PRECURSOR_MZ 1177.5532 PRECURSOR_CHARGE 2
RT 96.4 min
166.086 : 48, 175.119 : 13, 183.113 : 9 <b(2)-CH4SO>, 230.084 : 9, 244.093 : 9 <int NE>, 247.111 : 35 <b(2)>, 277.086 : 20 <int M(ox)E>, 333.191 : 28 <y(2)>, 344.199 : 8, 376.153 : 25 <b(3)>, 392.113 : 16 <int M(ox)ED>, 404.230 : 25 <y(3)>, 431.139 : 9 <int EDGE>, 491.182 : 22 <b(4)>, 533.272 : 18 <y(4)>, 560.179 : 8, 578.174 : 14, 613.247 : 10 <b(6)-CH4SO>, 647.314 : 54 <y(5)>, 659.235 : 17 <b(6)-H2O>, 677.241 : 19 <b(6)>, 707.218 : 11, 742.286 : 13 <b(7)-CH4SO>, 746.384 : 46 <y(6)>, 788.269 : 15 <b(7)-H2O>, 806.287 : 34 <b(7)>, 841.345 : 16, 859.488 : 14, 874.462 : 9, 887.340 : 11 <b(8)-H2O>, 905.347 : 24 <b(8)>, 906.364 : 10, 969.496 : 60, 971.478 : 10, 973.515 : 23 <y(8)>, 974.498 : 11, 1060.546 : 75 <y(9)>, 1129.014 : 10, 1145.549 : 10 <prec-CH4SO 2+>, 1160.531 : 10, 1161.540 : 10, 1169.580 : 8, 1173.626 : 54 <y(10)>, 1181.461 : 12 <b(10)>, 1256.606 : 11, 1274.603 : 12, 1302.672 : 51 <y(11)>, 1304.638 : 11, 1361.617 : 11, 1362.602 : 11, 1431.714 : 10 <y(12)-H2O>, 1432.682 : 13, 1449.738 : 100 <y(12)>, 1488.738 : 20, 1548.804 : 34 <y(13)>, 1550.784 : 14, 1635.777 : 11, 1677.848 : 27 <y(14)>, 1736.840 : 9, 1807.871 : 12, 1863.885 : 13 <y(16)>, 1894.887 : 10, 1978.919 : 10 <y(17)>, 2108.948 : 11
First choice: VM(ox)EDGEEVFELSNIVNEAWK
Probability correct: 0.90
Modified residues: oxidation on M2 | Share of listed intensity explained: 67% | Bond coverage: 15 of 19 | Protein's organism: Ectocarpus siliculosus | Observed mass: 2353.092 Da | Residues the ladder does not order: V1-M2, G5-E6, N13-I14, W19-K20

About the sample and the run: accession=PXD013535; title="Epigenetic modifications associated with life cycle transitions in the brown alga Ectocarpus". Sampled organism(s): Ectocarpus siliculosus. Sample conditions: strain: Ec32; material: histones from isolated nuclei; extract: acid-extracted histones, SDS-PAGE gel band, protease digest. Proteolytic enzyme: trypsin. Instrument: Q Exactive HF-X; fragmentation: HCD.